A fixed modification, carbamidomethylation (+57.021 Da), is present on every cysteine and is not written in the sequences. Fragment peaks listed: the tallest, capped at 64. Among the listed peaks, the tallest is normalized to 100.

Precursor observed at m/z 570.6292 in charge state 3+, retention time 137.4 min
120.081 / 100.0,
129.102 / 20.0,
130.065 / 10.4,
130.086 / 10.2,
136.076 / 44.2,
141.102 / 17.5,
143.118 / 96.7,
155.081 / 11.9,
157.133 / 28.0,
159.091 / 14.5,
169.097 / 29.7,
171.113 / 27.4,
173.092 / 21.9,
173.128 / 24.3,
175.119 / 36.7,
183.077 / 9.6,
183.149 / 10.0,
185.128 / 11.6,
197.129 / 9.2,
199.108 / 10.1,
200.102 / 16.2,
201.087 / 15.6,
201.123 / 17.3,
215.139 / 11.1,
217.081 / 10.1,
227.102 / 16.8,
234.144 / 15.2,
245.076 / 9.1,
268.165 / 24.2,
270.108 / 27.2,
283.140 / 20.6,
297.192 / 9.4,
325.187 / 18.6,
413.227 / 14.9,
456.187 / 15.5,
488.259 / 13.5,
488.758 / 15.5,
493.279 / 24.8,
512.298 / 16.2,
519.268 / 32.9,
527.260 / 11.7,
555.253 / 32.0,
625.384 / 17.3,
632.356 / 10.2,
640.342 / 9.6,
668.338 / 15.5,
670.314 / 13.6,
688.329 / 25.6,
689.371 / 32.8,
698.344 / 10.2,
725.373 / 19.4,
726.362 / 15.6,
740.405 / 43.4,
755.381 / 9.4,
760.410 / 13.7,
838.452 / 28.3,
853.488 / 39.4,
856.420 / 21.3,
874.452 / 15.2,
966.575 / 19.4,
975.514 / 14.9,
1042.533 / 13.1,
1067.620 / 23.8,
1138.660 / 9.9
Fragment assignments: y1 +R 175.119, y4 +GTW 519.268, y5 +L 632.356, y6 +G 689.371, y7 +A 760.410, y8 +N 874.452, y10 +PA 1042.533, b2 +PG 155.081, b3 +D 270.108, b4 +W 456.187, b5 +V 555.253, b6 +I 668.338, a5 527.260, a6 640.342, internal PAN 283.140, imm W 159.091
Best hit: PGDWVIPANAGLGTWR [99%]
Elemental formula: C79H116N22O21
Calculated monoisotopic mass: 1708.8685 Da
Error: -1.6 ppm
Protein: Enoyl-[acyl-carrier-protein] reductase, mitochondrial (Mecr, Q9DCS3)
Protein's organism: Mus musculus
Precursor neutral mass: 1708.866 Da

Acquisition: Sampled organism(s): Mus musculus. Experimental condition: genotype: wild type. Peptides were generated by digestion with trypsin. Instrument = Q Exactive Plus; fragmentation = HCD.